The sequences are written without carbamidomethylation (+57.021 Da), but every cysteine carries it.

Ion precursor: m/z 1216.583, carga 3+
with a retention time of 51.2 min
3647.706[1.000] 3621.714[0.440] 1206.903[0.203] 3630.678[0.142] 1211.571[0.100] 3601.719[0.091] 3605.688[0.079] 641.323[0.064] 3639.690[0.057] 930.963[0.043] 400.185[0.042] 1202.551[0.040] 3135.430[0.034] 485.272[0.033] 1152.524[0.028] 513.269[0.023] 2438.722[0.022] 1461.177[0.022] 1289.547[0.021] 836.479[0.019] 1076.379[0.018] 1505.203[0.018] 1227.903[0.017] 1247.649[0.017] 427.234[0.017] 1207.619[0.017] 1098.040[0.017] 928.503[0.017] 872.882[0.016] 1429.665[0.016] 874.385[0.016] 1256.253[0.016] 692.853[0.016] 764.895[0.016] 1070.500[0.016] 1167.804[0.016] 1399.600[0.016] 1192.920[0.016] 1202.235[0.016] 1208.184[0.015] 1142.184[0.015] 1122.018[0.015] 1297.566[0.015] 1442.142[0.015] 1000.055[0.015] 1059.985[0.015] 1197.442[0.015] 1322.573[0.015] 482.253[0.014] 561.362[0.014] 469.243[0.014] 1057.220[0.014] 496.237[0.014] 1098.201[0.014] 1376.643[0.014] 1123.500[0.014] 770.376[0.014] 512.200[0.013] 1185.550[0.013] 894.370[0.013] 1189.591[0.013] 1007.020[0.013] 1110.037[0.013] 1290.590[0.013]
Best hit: VDNALQSGNSQESVTEQDSKDSTYS(fo)LSSTLTLSK (prob. 0.10) / VDNALQSGNSQESVTEQDSKDST(fo)YSLSSTLTLSK (prob. 0.10) / VDNALQSGNSQESVTEQDSKDS(fo)TYSLSSTLTLSK (prob. 0.10) / VDNALQSGNSQESVTEQDS(fo)KDSTYSLSSTLTLSK (prob. 0.05)
The site of the modification is ambiguous.
Neutral mass: 3646.727 Da
Peak identities, assuming the first:
precursor 3647.706
b6 641.323
y17^2 930.963
b4 400.185
y29 3135.430
a5 485.272
b5 513.269
y8 836.479
b14 1429.665
y5 561.362
b5-17 496.237
y20^2 1110.037

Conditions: Digestion protease: trypsin. Spectra were acquired on Q Exactive.